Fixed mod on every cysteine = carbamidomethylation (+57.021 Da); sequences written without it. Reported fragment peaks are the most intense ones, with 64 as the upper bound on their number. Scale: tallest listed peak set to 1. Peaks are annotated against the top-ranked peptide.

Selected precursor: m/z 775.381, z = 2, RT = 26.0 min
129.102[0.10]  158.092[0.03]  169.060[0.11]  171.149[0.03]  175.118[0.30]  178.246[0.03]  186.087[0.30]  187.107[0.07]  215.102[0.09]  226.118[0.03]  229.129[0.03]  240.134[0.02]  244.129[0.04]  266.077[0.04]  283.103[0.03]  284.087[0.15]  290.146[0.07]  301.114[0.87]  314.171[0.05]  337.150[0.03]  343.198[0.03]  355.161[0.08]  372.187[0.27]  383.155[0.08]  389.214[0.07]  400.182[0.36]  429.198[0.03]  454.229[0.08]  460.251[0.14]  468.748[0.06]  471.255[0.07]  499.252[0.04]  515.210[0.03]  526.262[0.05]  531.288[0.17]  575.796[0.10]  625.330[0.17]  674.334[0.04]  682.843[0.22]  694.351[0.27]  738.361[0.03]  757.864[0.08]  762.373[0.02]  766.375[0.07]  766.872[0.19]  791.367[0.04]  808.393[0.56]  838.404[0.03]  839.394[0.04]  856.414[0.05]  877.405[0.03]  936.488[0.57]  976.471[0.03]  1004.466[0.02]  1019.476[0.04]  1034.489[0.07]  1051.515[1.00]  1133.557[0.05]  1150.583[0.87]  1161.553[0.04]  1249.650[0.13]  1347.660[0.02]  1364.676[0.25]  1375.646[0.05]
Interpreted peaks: a2 at 158.09; b2-17 at 169.06; y1 at 175.12; b2 at 186.09; internal-DV-28 at 187.11; internal-DV at 215.10; internal-DK at 244.13; b3-18 at 283.10; b3-17 at 284.09; y2 at 290.15; b3 at 301.11; internal-DVV at 314.17; internal-VDK at 343.20; y3-17 at 372.19; b4-17 at 383.16; y3 at 389.21; b4 at 400.18; internal-DVVD at 429.20; y4 at 460.25; y8^2+ at 468.75; a5 at 471.26; b5 at 499.25; y9^2+ at 526.26; y5 at 531.29; y10^2+ at 575.80; y11^2+ at 625.33; y12-17^2+ at 674.33; y12^2+ at 682.84; y6 at 694.35; y13-17^2+ at 738.36; p-18^2+ at 766.38; p-17^2+ at 766.87; y7-17 at 791.37; y7 at 808.39; b8-18 at 838.40; b8-17 at 839.39; b8 at 856.41; y8 at 936.49; b9 at 1019.48; y9-17 at 1034.49; y9 at 1051.52; y10-17 at 1133.56; y10 at 1150.58; b11 at 1161.55; y11 at 1249.65; y12-17 at 1347.66; y12 at 1364.68; b13 at 1375.65
Putative peptide: GQDVVDKNYAAVDR (very high)
Mods: none; Elemental formula: C65H104N20O24; Calculated mass: 1548.7532 Da; Cleavages seen: 12 of 13; Precursor neutral mass: 1548.747 Da; Residues the ladder does not order: G1-Q2

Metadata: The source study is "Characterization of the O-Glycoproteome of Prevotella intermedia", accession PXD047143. Sample origin: Prevotella intermedia ATCC 25611 = DSM 20706. Sample conditions: strain: ATCC 25611. Cleaved with trypsin. The experiment used Orbitrap Fusion Lumos as its mass spectrometer.